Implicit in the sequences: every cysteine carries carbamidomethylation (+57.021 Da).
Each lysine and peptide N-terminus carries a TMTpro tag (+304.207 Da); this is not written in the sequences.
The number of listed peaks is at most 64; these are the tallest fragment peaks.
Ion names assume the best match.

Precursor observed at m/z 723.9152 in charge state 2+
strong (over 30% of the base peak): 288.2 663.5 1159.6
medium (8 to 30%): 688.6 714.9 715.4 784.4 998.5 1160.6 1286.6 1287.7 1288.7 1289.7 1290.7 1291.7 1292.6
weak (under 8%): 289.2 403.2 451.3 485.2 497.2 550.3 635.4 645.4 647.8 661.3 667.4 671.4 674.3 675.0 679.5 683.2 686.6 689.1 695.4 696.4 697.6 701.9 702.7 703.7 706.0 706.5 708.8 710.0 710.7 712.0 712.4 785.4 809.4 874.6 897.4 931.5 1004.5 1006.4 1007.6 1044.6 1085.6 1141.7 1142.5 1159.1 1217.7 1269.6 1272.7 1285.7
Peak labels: y2 at 288.2 | y3 at 403.2 | b3 at 550.3 | a4 at 635.4 | b4-H2O at 645.4 | b4 at 663.5 | parent-H2O++ at 714.9 | y7 at 784.4 | y7 iso1 at 785.4 | b6 at 874.6 | y8 at 897.4 | b7 at 931.5 | y9 at 998.5 | b8 at 1044.6 | y10 at 1085.6 | b9-H2O at 1141.7 | b9-NH3 at 1142.5 | b9 at 1159.6 | b9 iso1 at 1160.6 | b10 at 1272.7
Assignment: GSTLPNGIDLR (confidence 99%)
PTMs: only the fixed ones | Monoisotopic mass: 1445.8163 Da | Precursor error: -0.3 ppm | Matched intensity: 52% | Backbone bonds with an ion: 9 of 10 | Source protein: Gamma-glutamyl phosphate reductase (proA, A0A291Q8B3) | Position in protein: 110-120 | Protein's organism: Streptomyces formicae | Stretches of unproven order: P5-N6

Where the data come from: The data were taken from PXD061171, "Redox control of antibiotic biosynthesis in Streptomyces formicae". The sample was taken from Streptomyces formicae. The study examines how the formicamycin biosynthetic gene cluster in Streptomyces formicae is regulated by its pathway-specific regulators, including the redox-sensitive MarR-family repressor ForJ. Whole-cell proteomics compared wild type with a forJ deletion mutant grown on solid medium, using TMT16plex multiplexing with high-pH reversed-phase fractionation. Experimental condition: material: whole-cell biomass; medium: SFM agar; time: 5 days growth. Proteolysis: trypsin. The fragmentation method was CID, and the measurements were made on Orbitrap Eclipse. The fragment scans are low resolution (about ±0.5 m/z).